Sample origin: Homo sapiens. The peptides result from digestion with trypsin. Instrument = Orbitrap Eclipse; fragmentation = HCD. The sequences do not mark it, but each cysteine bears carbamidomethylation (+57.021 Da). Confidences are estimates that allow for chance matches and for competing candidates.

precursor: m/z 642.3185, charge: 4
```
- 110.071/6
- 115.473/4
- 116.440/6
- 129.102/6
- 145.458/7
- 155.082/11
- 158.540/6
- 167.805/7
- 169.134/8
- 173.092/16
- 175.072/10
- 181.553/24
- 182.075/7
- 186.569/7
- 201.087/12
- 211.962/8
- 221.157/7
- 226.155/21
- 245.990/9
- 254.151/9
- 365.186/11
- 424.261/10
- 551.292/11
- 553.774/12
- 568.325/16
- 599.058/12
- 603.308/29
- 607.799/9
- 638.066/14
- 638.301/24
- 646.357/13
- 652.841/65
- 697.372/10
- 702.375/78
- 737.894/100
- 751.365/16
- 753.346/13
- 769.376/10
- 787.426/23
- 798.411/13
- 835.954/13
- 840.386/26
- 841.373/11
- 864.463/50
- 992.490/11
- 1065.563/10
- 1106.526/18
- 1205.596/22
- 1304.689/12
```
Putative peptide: SSAQTKSEGFHDILPKSSDTFRQ
ID confidence: 0.90
PTMs: none
Elemental formula: C110H172N32O39
Share of listed intensity explained: 16%
Cleavages seen: 7 of 22
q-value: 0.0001
Source protein: MAP7 domain-containing protein 3 (MAP7D3, Q8IWC1)
Observed mass: 2565.245 Da
Stretches of unproven order: A3-K6, S7-D12, P15-K16, S18-D19, T20-Q23
Fragment annotation: 603.31 b6, 840.39 y7, 751.37 b14(2+), 638.07 prec-NH3(4+), 753.35 y6, 646.36 y11(2+), 551.29 y4, 175.07 b2, 110.07 imm(H)